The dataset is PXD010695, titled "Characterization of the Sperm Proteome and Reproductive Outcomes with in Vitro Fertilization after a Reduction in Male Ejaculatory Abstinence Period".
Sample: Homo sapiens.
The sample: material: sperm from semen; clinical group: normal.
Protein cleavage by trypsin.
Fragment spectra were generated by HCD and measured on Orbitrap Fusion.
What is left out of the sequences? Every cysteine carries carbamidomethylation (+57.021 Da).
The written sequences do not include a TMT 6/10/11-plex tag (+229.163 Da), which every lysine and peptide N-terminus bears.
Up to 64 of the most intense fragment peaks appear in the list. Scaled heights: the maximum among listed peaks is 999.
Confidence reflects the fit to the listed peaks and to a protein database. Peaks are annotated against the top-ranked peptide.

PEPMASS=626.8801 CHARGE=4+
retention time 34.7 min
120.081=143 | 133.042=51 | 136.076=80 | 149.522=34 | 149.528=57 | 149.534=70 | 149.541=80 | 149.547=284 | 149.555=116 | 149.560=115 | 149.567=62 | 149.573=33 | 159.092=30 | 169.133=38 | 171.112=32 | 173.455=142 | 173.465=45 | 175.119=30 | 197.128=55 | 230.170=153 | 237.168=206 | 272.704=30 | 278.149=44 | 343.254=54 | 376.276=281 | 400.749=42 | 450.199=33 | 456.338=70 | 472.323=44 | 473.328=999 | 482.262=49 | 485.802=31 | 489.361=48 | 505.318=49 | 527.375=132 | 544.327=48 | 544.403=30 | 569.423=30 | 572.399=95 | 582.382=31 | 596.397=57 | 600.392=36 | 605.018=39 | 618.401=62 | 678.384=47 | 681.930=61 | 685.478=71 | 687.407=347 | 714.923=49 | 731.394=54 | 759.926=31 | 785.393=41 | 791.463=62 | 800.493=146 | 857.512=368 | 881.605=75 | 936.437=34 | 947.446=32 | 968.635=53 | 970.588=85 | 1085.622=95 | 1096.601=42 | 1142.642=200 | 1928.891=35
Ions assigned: {"y1": 376.276, "y2": 473.328, "y2++": 237.168, "y3": 572.399, "y4": 685.478, "y6": 881.605, "y7": 968.635, "y11++": 681.930, "b1": 343.254, "b2": 456.338, "b3": 527.375, "b4": 687.407, "b5": 800.493, "b6": 857.512, "b7": 970.588, "b8": 1085.622, "b9": 1142.642, "int(PV-CO)": 169.133, "int(IG)": 171.112, "int(PV)": 197.128, "int(PPTVS)": 482.262, "immonium C(cam)": 133.042, "cleaved tag": 230.170}
Rank 1: LLACIGIDGPPTVSPVLVPK
Confidence: near certain, 99%
PTMs: only the fixed ones; Share of listed intensity explained: 61%; Backbone bonds with an ion: 15 of 19; Organism: Homo sapiens; Observed mass: 2503.491 Da; Order not fixed by the main ion series: P10-V13, P15-V16